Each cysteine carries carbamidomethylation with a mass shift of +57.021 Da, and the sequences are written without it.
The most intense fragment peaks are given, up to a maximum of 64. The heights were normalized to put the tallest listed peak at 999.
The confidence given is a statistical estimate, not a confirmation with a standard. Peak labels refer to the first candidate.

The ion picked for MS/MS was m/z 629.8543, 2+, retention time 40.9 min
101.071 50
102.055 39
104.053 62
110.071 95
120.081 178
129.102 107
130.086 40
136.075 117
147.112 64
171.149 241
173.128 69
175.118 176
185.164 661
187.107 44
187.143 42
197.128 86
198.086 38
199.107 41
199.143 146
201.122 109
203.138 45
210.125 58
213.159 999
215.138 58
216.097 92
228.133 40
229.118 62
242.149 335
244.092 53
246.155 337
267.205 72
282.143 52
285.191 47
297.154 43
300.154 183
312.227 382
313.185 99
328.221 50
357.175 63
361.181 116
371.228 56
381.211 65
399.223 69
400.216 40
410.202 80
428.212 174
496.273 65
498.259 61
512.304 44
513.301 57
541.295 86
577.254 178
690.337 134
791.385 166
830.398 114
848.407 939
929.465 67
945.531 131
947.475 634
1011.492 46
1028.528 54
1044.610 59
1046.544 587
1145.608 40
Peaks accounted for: 175.118 is y1; 246.155 is y2; 361.181 is y3; 577.254 is y5; 690.337 is y6; 791.385 is y7; 848.407 is y8; 947.475 is y9; 1046.544 is y10; 1145.608 is y11; 213.159 is b2; 312.227 is b3; 830.398 is y8-H2O; 929.465 is y9-H2O; 1028.528 is y10-H2O; 185.164 is a2; 171.149 is internal VV-CO; 187.143 is internal TI-CO; 197.128 is internal TI-H2O; 199.143 is internal VV; 215.138 is internal TI; 371.228 is internal VGTI
Candidates, best first:
1) IVVVGTITDDAR	0.99
Modifications: none; Matched intensity: 65%; Cleavages seen: 10 of 11; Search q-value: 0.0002; Peptide ends: one end was not made by the enzyme; Order not fixed by the main ion series: T8-D9

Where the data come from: The biological source of the sample is Actinia fragacea. Recorded for this sample: extract: SDT buffer protein extract, trypsin digest. The digest was prepared with trypsin. The experiment used Q Exactive HF as its mass spectrometer.